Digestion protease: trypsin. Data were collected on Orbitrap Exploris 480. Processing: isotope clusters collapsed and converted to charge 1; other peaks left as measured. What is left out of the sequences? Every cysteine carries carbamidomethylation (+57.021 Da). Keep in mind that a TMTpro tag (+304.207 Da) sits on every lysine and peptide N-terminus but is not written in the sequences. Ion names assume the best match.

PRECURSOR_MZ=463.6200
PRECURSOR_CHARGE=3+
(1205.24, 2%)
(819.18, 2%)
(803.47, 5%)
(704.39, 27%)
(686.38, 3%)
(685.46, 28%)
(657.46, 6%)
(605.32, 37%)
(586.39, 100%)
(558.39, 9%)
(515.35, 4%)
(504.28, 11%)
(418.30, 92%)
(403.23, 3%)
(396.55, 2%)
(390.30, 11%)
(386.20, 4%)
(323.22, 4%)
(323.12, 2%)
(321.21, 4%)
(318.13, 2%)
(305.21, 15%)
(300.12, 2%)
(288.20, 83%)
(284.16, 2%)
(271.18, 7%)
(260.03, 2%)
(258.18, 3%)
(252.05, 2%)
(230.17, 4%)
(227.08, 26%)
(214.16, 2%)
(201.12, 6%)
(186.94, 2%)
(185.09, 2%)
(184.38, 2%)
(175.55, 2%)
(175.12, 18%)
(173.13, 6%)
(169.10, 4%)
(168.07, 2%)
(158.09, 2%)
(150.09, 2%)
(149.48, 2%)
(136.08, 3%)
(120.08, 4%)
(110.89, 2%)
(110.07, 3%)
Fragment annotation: 175.12: y1 | 288.20: y2 | 403.23: y3 | 504.28: y4 | 605.32: y5 | 704.39: y6 | 803.47: y7 | 418.30: b1 | 515.35: b2 | 586.39: b3 | 685.46: b4 | 158.09: y1-17 | 271.18: y2-17 | 386.20: y3-17 | 686.38: y6-18 | 390.30: a1 | 558.39: a3 | 657.46: a4 | 169.10: internal PA | 173.13: internal VT-28 | 201.12: internal VT | 300.12: internal TTD-18 | 318.13: internal TTD | 305.21: intact tag
Candidate: LPAVVTTDLR - 99%
Error: +1.6 ppm; Matched intensity: 86%; Observed mass: 1387.838 Da; Stretches of unproven order: none